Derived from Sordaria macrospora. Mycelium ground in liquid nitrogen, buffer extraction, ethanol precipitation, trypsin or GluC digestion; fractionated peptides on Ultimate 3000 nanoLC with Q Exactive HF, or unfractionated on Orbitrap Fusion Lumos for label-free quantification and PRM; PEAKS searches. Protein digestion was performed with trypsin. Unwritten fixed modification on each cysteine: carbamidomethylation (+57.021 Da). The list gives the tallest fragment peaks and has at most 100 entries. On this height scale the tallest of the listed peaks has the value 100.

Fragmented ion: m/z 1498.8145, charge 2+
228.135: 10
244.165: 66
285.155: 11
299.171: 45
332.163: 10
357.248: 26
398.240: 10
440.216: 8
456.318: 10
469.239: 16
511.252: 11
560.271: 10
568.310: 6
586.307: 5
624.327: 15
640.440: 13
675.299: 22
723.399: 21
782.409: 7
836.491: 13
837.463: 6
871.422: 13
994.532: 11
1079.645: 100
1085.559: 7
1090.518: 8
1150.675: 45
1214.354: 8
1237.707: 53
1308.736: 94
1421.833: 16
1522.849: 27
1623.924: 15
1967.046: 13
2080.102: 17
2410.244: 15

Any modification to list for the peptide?
No reportable modification.

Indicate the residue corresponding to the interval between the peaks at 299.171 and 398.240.
The gap is 99.069, which matches valine (V), residue mass 99.068.

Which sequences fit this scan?
  INAVSTPYALDDLTTLASAPNLDAIVIPK (99%)

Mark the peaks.
1079.645 = y10, 1308.736 = y13, 244.165 = y2, 1237.707 = y12, 1150.675 = y11, 299.171 = b3, 357.248 = y3, 675.299 = internal-PYALDD, 1421.833 = y14, 2410.244 = b24-H2O, 1623.924 = y16, 640.440 = y6, 1967.046 = y19, 511.252 = internal-PNLDA, 285.155 = internal-NAV, 560.271 = internal-PYALD, 398.240 = b4, 456.318 = y4, 228.135 = b2, 440.216 = internal-PNLD, 568.310 = b6-H2O